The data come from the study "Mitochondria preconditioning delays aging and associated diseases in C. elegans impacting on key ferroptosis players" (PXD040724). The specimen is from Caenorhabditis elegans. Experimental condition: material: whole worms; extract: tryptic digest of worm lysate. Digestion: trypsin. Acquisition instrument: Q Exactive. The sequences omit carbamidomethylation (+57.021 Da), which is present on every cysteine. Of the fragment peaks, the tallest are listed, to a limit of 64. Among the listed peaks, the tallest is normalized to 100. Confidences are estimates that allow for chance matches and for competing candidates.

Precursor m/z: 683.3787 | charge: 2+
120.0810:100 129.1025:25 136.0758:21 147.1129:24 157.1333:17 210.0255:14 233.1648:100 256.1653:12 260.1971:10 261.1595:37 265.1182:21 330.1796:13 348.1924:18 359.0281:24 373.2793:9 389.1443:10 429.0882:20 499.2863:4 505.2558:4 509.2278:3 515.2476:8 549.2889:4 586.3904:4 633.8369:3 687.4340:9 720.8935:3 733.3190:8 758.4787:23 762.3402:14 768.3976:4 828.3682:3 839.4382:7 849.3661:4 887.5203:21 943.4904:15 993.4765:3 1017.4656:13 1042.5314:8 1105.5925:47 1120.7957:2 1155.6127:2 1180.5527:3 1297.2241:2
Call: FLSMEATNVIIK
How sure: 99%
Formula: C62H104N14O18S | Precursor mass error: +4.0 ppm | Explained intensity: 63% | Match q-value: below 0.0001 | Precursor neutral mass: 1364.743 Da | Residues whose order the peaks leave open: F1-L2, N8-V9
Annotation:
- 120.0810: imm F
- 129.1025: y1-H2O
- 147.1129: y1
- 233.1648: a2
- 260.1971: y2
- 261.1595: b2
- 330.1796: b3-H2O
- 348.1924: b3
- 373.2793: y3
- 586.3904: y5
- 687.4340: y6
- 758.4787: y7
- 887.5203: y8
- 993.4765: b9
- 1105.5925: y10